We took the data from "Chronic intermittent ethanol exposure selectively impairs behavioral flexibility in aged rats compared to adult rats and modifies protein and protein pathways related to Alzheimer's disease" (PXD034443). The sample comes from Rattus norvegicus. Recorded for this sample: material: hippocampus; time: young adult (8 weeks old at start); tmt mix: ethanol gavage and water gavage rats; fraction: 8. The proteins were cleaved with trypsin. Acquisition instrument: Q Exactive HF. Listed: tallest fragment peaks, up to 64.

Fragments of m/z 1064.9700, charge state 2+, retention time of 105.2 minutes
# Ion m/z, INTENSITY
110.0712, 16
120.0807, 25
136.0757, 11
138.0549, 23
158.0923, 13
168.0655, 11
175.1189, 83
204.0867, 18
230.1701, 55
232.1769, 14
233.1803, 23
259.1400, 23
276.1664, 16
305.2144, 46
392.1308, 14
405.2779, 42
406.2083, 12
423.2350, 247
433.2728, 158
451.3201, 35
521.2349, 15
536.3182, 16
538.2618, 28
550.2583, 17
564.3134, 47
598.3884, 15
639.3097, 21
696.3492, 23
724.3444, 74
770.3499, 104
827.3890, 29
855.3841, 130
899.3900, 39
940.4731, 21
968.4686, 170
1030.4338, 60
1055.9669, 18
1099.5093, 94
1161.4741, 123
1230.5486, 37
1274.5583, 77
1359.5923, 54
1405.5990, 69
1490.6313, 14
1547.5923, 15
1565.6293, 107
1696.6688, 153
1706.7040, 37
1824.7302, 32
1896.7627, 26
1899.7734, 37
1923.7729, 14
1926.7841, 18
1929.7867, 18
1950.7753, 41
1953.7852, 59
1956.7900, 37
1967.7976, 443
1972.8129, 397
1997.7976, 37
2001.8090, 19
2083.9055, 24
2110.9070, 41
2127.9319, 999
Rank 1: [+304.2071]-QMC[+57.0215]MIMMEMTDFTR
Probability correct: 99%
Mods: a TMTpro tag on the N-terminus and carbamidomethylation on C3; Molecular formula: C81[13C]7H146N20[15N]2O26S6; Precursor error: -1.1 ppm; Backbone bonds with an ion: 13 of 13; Precursor neutral mass: 2127.925 Da; Order taken from the database: none
Ion assignments: imm(F) (120.0807), y1-NH3 (158.0923), y1 (175.1189), y2-NH3 (259.1400), y2 (276.1664), cleaved tag (305.2144), internal-MME (392.1308), a1 (405.2779), y3-NH3 (406.2083), y3 (423.2350), b1 (433.2728), y4-NH3 (521.2349), a2 (536.3182), y4 (538.2618), b2 (564.3134), y5 (639.3097), a3 (696.3492), b3 (724.3444), y6 (770.3499), a4 (827.3890), b4 (855.3841), y7 (899.3900), a5 (940.4731), b5 (968.4686), y8 (1030.4338), prec-H2O++ (1055.9669), b6 (1099.5093), y9 (1161.4741), b7 (1230.5486), y10 (1274.5583), b8 (1359.5923), y11 (1405.5990), b9 (1490.6313), y12 (1565.6293), y13 (1696.6688), b11 (1706.7040)